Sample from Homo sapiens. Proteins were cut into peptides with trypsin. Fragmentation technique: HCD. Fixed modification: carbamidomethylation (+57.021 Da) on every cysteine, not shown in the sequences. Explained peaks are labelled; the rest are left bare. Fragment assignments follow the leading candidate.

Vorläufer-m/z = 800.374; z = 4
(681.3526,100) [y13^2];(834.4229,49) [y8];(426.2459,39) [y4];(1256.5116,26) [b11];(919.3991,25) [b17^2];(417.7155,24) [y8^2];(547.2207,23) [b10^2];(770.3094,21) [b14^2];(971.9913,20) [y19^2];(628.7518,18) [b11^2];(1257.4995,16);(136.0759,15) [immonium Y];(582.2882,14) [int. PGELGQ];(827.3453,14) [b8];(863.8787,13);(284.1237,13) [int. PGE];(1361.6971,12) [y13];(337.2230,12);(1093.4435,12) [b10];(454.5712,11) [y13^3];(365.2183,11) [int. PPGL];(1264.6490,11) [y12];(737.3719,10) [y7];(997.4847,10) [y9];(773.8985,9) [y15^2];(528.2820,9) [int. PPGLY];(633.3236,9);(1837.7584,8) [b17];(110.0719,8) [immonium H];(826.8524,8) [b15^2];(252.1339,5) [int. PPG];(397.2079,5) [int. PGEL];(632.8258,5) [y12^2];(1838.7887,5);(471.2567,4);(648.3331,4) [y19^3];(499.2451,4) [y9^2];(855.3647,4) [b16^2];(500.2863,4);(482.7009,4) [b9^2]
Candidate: (+42.01)-ATGEHASMHEYPGELGQPPGLYPSSHPPGR
Reliability: good, 90%
PTMs: acetylation on the N-terminus | Formula: C140H204N40O45S | Share of listed intensity explained: 90% | Cleavages seen: 13 of 29 | Taxon: Homo sapiens | Observed mass: 3197.467 Da | Residues whose order the peaks leave open: A1-M8, P12-E14, P19-L21, S24-H26, P27-R30